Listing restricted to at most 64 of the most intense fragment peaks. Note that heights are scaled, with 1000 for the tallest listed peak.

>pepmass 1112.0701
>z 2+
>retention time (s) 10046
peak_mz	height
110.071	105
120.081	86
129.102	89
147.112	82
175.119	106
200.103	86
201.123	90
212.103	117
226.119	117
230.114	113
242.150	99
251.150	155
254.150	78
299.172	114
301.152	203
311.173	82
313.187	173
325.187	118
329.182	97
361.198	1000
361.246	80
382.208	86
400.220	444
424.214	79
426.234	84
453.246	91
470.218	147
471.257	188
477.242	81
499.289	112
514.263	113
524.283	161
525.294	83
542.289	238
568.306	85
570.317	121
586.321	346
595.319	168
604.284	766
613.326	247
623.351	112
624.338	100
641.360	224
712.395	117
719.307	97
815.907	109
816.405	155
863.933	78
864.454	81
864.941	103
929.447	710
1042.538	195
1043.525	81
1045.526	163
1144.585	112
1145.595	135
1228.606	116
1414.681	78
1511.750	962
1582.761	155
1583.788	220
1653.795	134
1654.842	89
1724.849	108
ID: unassigned
Precursor neutral mass: 2222.126 Da

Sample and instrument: The origin of the sample is Dreissena rostriformis bugensis. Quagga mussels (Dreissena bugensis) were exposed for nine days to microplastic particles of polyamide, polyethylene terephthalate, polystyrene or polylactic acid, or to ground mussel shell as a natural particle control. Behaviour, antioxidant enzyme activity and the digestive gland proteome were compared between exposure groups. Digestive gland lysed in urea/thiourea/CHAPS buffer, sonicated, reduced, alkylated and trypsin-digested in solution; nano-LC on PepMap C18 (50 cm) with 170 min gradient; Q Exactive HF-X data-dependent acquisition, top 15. Sample details: material: digestive gland. Digestion protease: trypsin. Instrument: Q Exactive HF-X.